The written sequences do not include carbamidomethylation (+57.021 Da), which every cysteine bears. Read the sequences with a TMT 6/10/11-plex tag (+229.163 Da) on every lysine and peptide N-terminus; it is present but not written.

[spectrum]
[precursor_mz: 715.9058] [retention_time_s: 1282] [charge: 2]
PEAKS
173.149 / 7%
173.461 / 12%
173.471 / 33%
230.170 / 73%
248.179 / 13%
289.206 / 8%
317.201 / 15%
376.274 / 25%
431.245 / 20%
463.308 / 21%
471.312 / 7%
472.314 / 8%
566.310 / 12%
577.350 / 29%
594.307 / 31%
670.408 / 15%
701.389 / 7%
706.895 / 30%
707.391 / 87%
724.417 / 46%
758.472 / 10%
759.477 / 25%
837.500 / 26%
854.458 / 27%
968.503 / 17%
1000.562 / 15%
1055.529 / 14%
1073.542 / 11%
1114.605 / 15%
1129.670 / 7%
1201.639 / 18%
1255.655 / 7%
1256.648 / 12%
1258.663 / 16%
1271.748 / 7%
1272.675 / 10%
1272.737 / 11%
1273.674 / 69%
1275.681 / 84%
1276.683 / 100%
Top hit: SNYLFNSK (almost certain, 99%)
Theoretical neutral mass: 1429.7971 Da | Matched intensity: 51% | Bond coverage: 7 of 7 | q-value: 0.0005 | Protein match: NADH-ubiquinone oxidoreductase 78 kDa subunit, mitochondrial (CTHT_0005960, G0RYA1) | Position in protein: 398-405 | Measured neutral mass: 1429.797 Da | Residues whose order the peaks leave open: none
Annotation: 230.170 -> intact tag; 289.206 -> a1; 317.201 -> b1; 376.274 -> y1; 431.245 -> b2; 463.308 -> y2; 566.310 -> a3; 577.350 -> y3; 594.307 -> b3; 706.895 -> prec-H2O++; 707.391 -> b4; 724.417 -> y4; 837.500 -> y5; 854.458 -> b5; 968.503 -> b6; 1000.562 -> y6; 1055.529 -> b7; 1114.605 -> y7

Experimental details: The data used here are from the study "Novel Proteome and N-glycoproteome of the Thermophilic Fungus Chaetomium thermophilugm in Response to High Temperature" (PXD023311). The sample under study is from Thermochaetoides thermophila. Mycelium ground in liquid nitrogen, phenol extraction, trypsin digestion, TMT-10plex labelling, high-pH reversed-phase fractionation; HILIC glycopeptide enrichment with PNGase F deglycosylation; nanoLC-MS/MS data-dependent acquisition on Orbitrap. Sample conditions: strain: CGMCC 3.17990; material: mycelium; medium: CCM medium; time: 3 days growth; temperature: 30, 50 and 55 °C mixed in one TMT set; fraction: 5. The digest was prepared with trypsin. The mass spectrometer used was Q Exactive Plus, with HCD as the fragmentation method.